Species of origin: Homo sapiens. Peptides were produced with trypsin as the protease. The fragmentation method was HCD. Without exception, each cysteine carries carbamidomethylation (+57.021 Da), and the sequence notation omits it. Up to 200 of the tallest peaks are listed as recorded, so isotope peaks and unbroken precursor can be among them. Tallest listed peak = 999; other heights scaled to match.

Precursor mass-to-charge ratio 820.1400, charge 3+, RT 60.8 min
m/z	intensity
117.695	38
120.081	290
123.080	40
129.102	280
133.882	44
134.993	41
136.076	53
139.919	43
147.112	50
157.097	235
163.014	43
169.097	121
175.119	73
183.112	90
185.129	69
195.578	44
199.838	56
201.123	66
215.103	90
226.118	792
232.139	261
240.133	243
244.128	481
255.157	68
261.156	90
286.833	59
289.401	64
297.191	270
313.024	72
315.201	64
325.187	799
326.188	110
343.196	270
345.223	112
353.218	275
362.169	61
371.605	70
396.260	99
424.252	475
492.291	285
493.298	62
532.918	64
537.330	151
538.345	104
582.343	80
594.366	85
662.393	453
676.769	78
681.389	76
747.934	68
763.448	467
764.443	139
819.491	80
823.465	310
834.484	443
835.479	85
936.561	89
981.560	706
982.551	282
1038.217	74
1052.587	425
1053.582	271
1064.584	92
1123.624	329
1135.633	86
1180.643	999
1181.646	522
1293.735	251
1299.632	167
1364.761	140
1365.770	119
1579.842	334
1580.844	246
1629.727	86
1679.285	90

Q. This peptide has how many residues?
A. Number of residues: 26.

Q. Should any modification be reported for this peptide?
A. Yes, as follows: carbamylation on the N-terminus.

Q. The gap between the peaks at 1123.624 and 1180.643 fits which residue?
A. The distance between the peaks is 57.019, which fits the residue mass of glycine (G), 57.021.

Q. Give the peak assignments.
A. [(175.119, "y1+ +R"), (232.139, "y2+ +G"), (345.223, "y3+ +L"), (492.291, "y4+ +F"), (662.393, "y6+ +GL"), (763.448, "y7+ +T"), (834.484, "y8+ +A"), (981.560, "y9+ +F"), (1052.587, "y10+ +A"), (1123.624, "y11+ +A"), (1180.643, "y12+ +G"), (1293.735, "y13+ +L"), (1364.761, "y14+ +A"), (1579.842, "y17+ +GSA"), (157.097, "b1+ +(carb)-L"), (244.128, "b2+ +S"), (343.196, "b3+ +V"), (936.561, "b10+"), (226.118, "b2-H2O+"), (325.187, "b3-H2O+"), (129.102, "a1+"), (315.201, "a3+"), (169.097, "int(PA)"), (185.129, "int(AL)"), (240.133, "int(PAA)"), (261.156, "int(LF)"), (353.218, "int(PAAL)"), (424.252, "int(PAALA)"), (120.081, "imm F"), (326.188, "b3-H2O+ iso1"), (493.298, "y4+ iso1"), (1053.582, "y10+ iso1"), (1181.646, "y12+ iso1"), (1365.770, "y14+ iso1"), (1580.844, "y17+ iso1")]

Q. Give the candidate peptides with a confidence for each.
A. (carb)-LSVPAALALGSAALGAAFATGLFLGR
Probability: 90%